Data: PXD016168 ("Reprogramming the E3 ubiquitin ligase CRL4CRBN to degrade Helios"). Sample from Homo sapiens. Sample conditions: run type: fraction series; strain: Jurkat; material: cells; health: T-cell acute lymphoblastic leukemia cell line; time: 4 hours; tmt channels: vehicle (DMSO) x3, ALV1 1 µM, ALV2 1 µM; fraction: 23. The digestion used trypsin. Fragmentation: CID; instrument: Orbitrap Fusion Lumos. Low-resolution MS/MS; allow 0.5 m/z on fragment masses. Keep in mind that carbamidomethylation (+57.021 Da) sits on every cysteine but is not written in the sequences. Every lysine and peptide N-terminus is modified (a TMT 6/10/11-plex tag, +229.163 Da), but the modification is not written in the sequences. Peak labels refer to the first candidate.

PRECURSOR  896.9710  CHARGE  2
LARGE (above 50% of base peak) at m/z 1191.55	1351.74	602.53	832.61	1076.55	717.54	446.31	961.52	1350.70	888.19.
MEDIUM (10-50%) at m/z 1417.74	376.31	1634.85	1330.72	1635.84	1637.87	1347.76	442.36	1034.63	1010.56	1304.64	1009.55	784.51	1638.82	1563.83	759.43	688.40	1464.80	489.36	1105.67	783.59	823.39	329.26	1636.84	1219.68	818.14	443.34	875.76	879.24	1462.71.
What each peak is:
m/z 376.31: y1
m/z 489.36: y2
m/z 602.53: y3
m/z 717.54: y4
m/z 832.61: y5
m/z 1034.63: y7
m/z 1105.67: y8
m/z 1219.68: y9
m/z 1347.76: y10
m/z 1462.71: y11
m/z 446.31: b2
m/z 688.40: b4
m/z 759.43: b5
m/z 961.52: b7
m/z 1076.55: b8
m/z 1191.55: b9
m/z 1304.64: b10
m/z 1417.74: b11
m/z 1330.72: y10-NH3
m/z 888.19: precursor-H2O++
Match: TDQNASDDDILK
Confidence: almost certain
Close rivals: -
Elemental formula: C69[13C]8H127N17[15N]2O29
Calculated mass: 1791.9256 Da
Intensity explained: 61%
Bond coverage: 10 of 11
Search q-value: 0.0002
Source protein: Zinc finger protein 507 (ZNF507, Q8TCN5)
Observed mass: 1791.927 Da
Order not fixed by the main ion series: S6-D7